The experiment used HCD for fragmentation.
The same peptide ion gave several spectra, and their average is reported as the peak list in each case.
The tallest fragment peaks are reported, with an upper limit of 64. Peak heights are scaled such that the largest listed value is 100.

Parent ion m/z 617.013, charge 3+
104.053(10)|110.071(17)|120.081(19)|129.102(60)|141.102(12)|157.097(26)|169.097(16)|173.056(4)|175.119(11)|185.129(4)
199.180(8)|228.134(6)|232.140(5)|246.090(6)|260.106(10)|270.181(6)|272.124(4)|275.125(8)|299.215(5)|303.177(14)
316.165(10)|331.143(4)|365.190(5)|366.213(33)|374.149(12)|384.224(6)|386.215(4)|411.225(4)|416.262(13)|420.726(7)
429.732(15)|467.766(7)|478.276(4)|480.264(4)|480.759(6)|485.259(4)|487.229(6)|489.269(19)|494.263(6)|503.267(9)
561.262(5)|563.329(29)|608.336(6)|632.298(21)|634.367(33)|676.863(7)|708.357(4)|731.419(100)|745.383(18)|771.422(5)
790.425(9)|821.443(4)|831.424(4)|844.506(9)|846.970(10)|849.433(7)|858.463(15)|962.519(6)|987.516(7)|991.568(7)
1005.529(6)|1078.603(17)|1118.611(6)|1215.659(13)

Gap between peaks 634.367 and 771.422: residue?
The spacing comes out at 137.055. That corresponds to histidine (H), residue mass 137.059.

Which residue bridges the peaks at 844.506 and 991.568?
The step is 147.062; phenylalanine (F) has residue mass 147.068 and matches it.

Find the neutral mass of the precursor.
1848.017 Da. Working: subtract the proton mass 1.00728 from the m/z, then multiply by 3.

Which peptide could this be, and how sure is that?
[+43.0058]-IINIHHSFLPAFIGAR
Conf.: 99%

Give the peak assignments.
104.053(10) unknown|110.071(17) immonium H|120.081(19) immonium F|129.102(60) a1|141.102(12) internal-PA-CO|157.097(26) b1|169.097(16) internal-PA|173.056(4) unknown|175.119(11) y1|185.129(4) unknown
199.180(8) unknown|228.134(6) internal-IN|232.140(5) unknown|246.090(6) unknown|260.106(10) unknown|270.181(6) b2|272.124(4) unknown|275.125(8) internal-HH|299.215(5) unknown|303.177(14) y3
316.165(10) internal-PAF|331.143(4) unknown|365.190(5) internal-NIH|366.213(33) y7²⁺|374.149(12) unknown|384.224(6) b3|386.215(4) b6²⁺|411.225(4) unknown|416.262(13) y4|420.726(7) b7-H2O²⁺
429.732(15) b7²⁺|467.766(7) unknown|478.276(4) internal-INIH|480.264(4) unknown|480.759(6) unknown|485.259(4) unknown|487.229(6) unknown|489.269(19) y13³⁺|494.263(6) b8-H2O²⁺|503.267(9) b8²⁺
561.262(5) unknown|563.329(29) y5|608.336(6) b10²⁺|632.298(21) unknown|634.367(33) b5|676.863(7) y12²⁺|708.357(4) unknown|731.419(100) y7|745.383(18) unknown|771.422(5) b6
790.425(9) y14²⁺|821.443(4) unknown|831.424(4) unknown|844.506(9) y8|846.970(10) y15²⁺|849.433(7) unknown|858.463(15) b7|962.519(6) unknown|987.516(7) b8-H2O|991.568(7) y9
1005.529(6) b8|1078.603(17) y10|1118.611(6) b9|1215.659(13) b10